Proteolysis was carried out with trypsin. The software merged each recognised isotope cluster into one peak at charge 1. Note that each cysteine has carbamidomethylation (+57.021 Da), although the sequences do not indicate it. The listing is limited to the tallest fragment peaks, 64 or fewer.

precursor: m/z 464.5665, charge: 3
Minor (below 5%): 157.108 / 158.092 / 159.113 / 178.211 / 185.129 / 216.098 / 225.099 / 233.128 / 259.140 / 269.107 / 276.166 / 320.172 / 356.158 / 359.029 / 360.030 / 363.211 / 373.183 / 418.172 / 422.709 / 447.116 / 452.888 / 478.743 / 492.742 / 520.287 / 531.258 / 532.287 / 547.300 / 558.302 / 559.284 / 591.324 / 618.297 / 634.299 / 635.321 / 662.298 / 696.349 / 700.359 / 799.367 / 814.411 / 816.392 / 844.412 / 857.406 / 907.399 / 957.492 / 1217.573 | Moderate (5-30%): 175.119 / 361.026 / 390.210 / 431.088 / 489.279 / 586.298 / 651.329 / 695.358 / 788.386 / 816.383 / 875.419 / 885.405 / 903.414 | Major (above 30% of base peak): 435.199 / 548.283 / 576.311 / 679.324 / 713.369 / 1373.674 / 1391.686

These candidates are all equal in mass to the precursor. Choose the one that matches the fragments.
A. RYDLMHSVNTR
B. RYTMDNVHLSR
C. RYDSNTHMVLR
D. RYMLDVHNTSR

A: RYDLMHSVNTR. Matched ions (b and y): 17 for A, 5 for B, 6 for C and 6 for D.

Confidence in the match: confident, 99%
Fragment annotation: 576.311 -> y5; 679.324 -> b5; 713.369 -> y6; 1391.686 -> prec; 548.283 -> b4; 435.199 -> b3; 651.329 -> a5; 489.279 -> y4; 695.358 -> y6-H2O; 390.210 -> y3; 903.414 -> b7; 816.383 -> b6; 788.386 -> a6; 885.405 -> b7-H2O; 175.119 -> y1; 875.419 -> a7; 373.183 -> y3-NH3; 696.349 -> y6-NH3; 558.302 -> y5-H2O; 662.298 -> b5-NH3; 418.172 -> b3-NH3; 559.284 -> y5-NH3; 225.099 -> internal-HS; 844.412 -> y7; 520.287 -> a4; 259.140 -> y2-NH3; 531.258 -> b4-NH3; 1217.573 -> b10; 957.492 -> y8; 158.092 -> y1-NH3; 216.098 -> internal-NT; 276.166 -> y2; 422.709 -> y7++; 320.172 -> b2; 269.107 -> internal-MH; 492.742 -> b8-H2O++; 157.108 -> y1-H2O; 618.297 -> y10++